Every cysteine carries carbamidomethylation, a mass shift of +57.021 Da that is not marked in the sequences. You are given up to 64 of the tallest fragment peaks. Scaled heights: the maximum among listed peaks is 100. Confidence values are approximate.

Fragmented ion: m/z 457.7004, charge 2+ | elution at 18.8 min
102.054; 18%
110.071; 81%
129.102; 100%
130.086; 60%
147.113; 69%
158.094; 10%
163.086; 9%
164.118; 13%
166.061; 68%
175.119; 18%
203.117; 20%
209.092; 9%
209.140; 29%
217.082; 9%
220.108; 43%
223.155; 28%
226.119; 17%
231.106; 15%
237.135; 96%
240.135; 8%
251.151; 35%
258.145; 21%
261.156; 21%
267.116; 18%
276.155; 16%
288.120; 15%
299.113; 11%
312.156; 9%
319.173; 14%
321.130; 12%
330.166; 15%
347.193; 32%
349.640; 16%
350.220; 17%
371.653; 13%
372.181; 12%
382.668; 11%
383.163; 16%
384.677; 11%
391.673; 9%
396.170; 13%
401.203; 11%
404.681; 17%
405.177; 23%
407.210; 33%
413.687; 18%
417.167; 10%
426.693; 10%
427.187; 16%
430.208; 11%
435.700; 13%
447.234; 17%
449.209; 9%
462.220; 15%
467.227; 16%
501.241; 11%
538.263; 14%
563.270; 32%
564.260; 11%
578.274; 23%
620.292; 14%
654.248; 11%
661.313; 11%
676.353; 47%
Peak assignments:
147.113	y1 +K
261.156	y2 +N
620.292	y5 +TEE
654.248	b5
129.102	y1-18
130.086	y1-17
372.181	y3-18
267.116	a2
102.054	imm(E)
Rank 1: M(ox)FTEENK (very likely)
Mass error: +1.2 ppm
Cleavages seen: 3 of 6
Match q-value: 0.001
Likely also present: VHLTDAEK/2 at m/z 456.74, with b2 237.135, y2 276.155, y3 347.193, b3 350.220, y4 462.220, y5 563.270, y6 676.353

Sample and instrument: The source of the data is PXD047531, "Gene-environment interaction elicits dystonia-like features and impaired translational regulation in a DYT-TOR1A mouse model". This one is from Mus musculus. Tissue lysed in RIPA buffer, acetone precipitated, reduced and alkylated, separated by SDS-PAGE, each lane cut into 15 slices and digested in-gel with trypsin; nanoLC-MS/MS on Orbitrap Fusion, 30 min C18 gradient, HCD, data-dependent label-free acquisition. Sample conditions: material: cerebral cortex; treatment: naive (no nerve injury); fraction: 5. Proteolysis was carried out with trypsin. The measurements used Orbitrap Fusion as the mass spectrometer and HCD for fragmentation.